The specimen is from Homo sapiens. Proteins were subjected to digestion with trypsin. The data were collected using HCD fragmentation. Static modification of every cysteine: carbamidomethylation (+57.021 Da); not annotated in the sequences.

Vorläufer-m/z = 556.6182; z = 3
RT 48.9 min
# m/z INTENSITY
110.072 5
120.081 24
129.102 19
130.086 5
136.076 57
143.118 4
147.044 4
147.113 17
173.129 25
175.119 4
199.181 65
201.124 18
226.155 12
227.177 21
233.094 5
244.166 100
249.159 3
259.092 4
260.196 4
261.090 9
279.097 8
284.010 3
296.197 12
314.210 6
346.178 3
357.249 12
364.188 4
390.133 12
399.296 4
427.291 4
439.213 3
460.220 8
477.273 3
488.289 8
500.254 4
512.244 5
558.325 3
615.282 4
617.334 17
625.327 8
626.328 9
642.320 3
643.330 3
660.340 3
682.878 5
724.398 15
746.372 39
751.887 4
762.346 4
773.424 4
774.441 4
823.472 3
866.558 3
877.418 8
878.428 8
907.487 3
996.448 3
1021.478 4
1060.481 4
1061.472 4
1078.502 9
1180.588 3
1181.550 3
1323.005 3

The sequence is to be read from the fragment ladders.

A neutral mass of 1666.833 Da follows from the precursor at m/z 556.6182 with charge 3+.

y ladder (C-terminus first), start = water + proton (19.018):
y1 147.113: +128.095 = K
y2 244.166: +97.053 = P
y3 357.249: +113.083 = L/I
y4 488.289: +131.040 = M
y5 617.334: +129.045 = E
y6 746.372: +129.038 = E
y7 877.418: +131.046 = M
y9 1021.478: +144.060 = a gap consistent with G + S
y10 1078.502: +57.024 = G
From the last y ion to the intact peptide (MH+): 589.34 = an unassigned stretch

Stepping through the b ions from the N-terminus, beginning from a proton (1.007):
b2 227.177: +226.170 = possibly L/I + L/I
b3 314.210: +87.033 = S
b4 427.291: +113.081 = L/I

From b 427.291, y 1078.502 and the neutral mass: 163.05 = Y

What the steps support is {226.170}SLYG{144.060}MEEMLPK; they leave the rest open. I and L are not distinguished.

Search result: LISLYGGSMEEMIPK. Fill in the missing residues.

226.170 = LI (calculated 226.168)
144.060 = GS (calculated 144.053)
Its calculated mass is 1666.831 Da, and the precursor gives 1666.833.

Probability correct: 99%
Explained peaks: 147.113 is y1 +K, 244.166 is y2 +P, 357.249 is y3 +I, 488.289 is y4 +M, 617.334 is y5 +E, 746.372 is y6 +E, 877.418 is y7 +M, 439.213 is y7 2+, 1021.478 is y9 +GS, 1078.502 is y10 +G, 227.177 is b2 +LI, 314.210 is b3 +S, 427.291 is b4 +L, 129.102 is y1-H2O, 130.086 is y1-NH3, 226.155 is y2-H2O, 1060.481 is y10-H2O, 1061.472 is y10-NH3, 296.197 is b3-H2O, 773.424 is b8-H2O, 199.181 is a2, 399.296 is a4, 173.129 is int. IS-CO, 201.124 is int. IS, 233.094 is int. ME-CO, 259.092 is int. EE, 261.090 is int. ME, 346.178 is int. SLY-H2O, 364.188 is int. SLY, 390.133 is int. MEE, 477.273 is int. ISLY, 136.076 is imm(Y), 878.428 is y7 M+1